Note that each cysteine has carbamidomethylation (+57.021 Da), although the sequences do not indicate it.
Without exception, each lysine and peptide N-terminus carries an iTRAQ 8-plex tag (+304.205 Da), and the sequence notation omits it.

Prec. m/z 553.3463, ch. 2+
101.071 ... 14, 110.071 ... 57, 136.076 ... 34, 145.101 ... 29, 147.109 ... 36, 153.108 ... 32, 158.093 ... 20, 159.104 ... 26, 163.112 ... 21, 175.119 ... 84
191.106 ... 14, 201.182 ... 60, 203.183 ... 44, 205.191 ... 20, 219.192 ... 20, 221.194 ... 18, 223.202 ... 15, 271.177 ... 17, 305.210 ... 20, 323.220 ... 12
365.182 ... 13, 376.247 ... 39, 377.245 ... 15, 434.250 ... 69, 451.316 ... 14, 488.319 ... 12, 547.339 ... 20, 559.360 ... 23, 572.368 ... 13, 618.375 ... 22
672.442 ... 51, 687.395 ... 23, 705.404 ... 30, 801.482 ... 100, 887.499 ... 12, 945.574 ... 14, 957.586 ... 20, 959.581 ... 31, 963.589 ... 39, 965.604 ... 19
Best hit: ELASLLR (confidence 85%); or EIASLIR (confidence 10%)
Explained intensity: 33%; Cleavages seen: 5 of 6; Observed mass: 1104.678 Da
Peak annotations under the best match: y1 at 175.119, b1 at 434.250, y6 at 672.442, b4 at 705.404, b4-18 at 687.395, y5 at 559.360, b3 at 618.375, b2 at 547.339, intact tag at 305.210, y1-17 at 158.093, y2-17 at 271.177, y4 at 488.319

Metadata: Sample from Capra hircus. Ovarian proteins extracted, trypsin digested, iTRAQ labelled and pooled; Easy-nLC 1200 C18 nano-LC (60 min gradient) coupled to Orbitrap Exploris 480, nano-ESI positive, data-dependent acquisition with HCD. Sample details: strain: Anhui white goat; material: ovary; itraq mix: prepubertal and pubertal ovaries. Peptides were generated by digestion with trypsin.